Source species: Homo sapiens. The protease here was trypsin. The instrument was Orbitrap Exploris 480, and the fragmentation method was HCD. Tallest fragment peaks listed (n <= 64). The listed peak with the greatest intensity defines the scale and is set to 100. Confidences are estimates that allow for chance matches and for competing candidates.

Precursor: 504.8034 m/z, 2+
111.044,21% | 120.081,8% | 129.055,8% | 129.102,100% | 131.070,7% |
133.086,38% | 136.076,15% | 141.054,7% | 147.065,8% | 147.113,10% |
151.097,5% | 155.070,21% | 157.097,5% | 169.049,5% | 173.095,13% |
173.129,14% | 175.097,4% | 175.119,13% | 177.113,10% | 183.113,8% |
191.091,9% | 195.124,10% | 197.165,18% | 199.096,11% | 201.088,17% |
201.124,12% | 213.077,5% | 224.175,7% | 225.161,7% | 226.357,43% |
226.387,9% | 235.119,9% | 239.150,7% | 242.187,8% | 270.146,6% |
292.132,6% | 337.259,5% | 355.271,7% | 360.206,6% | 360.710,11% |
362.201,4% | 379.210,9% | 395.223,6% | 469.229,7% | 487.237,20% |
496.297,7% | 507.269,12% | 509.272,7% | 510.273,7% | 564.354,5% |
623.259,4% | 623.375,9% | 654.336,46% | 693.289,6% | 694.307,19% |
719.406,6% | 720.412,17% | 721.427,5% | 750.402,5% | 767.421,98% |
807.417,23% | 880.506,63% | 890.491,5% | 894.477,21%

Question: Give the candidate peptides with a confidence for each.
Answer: KLLFQGFR, probability 99%

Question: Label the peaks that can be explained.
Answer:
175.119,y1+
379.210,y3+
507.269,y4+
654.336,y5+
767.421,y6+
880.506,y7+
242.187,b2+
355.271,b3+
224.175,b2-H2O+
225.161,b2-NH3+
337.259,b3-H2O+
120.081,F immonium